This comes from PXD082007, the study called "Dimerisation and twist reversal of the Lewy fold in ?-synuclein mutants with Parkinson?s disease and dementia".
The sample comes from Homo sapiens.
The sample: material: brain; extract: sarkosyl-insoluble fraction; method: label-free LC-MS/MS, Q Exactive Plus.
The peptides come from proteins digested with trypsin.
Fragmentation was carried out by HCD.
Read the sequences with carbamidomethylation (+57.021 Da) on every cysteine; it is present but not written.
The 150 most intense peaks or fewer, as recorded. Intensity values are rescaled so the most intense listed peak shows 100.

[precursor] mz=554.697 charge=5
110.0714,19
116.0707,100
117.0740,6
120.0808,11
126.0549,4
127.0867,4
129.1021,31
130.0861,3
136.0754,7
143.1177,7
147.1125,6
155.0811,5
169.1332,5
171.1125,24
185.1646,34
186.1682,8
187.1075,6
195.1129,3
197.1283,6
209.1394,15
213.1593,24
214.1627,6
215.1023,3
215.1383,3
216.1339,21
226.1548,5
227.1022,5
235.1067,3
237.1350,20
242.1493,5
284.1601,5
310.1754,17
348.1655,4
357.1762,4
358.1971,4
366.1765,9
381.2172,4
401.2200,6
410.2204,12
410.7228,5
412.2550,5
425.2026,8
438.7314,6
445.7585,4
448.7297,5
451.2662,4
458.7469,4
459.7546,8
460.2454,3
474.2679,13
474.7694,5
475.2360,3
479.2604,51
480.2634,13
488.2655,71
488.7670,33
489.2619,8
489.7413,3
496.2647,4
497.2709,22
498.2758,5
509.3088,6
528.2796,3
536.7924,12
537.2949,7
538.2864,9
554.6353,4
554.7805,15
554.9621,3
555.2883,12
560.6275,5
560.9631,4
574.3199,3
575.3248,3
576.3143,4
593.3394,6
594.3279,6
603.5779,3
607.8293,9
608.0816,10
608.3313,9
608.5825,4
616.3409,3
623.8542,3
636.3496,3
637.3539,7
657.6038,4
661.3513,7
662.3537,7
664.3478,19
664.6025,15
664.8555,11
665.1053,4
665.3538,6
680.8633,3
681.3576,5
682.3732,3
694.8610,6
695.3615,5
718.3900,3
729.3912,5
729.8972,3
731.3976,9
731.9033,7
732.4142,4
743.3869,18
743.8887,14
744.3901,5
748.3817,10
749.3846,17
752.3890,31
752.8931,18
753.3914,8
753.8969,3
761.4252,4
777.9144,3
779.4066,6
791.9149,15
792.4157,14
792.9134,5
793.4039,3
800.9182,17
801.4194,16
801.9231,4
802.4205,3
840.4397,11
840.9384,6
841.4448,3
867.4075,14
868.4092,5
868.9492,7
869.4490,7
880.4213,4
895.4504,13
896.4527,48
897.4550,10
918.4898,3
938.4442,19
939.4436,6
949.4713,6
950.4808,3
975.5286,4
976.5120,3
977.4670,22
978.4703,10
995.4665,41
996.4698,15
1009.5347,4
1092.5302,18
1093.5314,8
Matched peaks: 116.0707 is y1 | 779.4066 is y7 | 1092.5302 is y10 | 752.3890 is y14^2 | 800.9182 is y15^2 | 237.1350 is b2 | 366.1765 is b3 | 479.2604 is b4 | 576.3143 is b5 | 410.2204 is b7^2 | 459.7546 is b8^2 | 975.5286 is b9 | 488.2655 is b9^2 | 536.7924 is b10^2 | 358.1971 is b10^3 | 682.3732 is b13^2 | 227.1022 is y2-H2O | 977.4670 is y9-H2O | 694.8610 is y13-H2O^2 | 743.3869 is y14-H2O^2 | 791.9149 is y15-H2O^2 | 840.4397 is y16-H2O^2 | 348.1655 is b3-H2O | 401.2200 is b7-H2O^2 | 528.2796 is b10-NH3^2 | 209.1394 is a2 | 451.2662 is a4 | 127.0867 is int. GP-CO | 155.0811 is int. GP | 169.1332 is int. PV-CO | 187.1075 is int. VS | 195.1129 is int. PP | 197.1283 is int. PV | 215.1023 is int. DV | 216.1339 is int. SK | 226.1548 is int. PK | 284.1601 is int. PVS | 412.2550 is int. PVSK | 497.2709 is int. PKDVG | 509.3088 is int. PPVSK | 594.3279 is int. PKDVGP | 110.0714 is immonium H | 117.0740 is y1 M+1 | 410.7228 is b7^2 M+1 | 480.2634 is b4 M+1 | 488.7670 is b9^2 M+1 | 498.2758 is int. PKDVG M+1 | 537.2949 is b10^2 M+1 | 695.3615 is y13-H2O^2 M+1 | 743.8887 is y14-H2O^2 M+1 | 744.3901 is y14-H2O^2 M+2 | 752.8931 is y14^2 M+1 | 753.3914 is y14^2 M+2 | 753.8969 is y14^2 M+3 | 792.4157 is y15-H2O^2 M+1 | 792.9134 is y15-H2O^2 M+2 | 801.4194 is y15^2 M+1 | 801.9231 is y15^2 M+2 | 802.4205 is y15^2 M+3 | 840.9384 is y16-H2O^2 M+1 | 841.4448 is y16-H2O^2 M+2 | 978.4703 is y9-H2O M+1 | 1093.5314 is y10 M+1
Candidate: HVEIPKDVGPPPPVSKPSEPRPSPEP (prob. 99%)
PTMs: none
Molecular formula: C125H197N33O38
Theoretical neutral mass: 2768.4497 Da
Intensity explained: 52%
Bonds covered: 14 of 25
Species: Homo sapiens
Observed mass: 2768.449 Da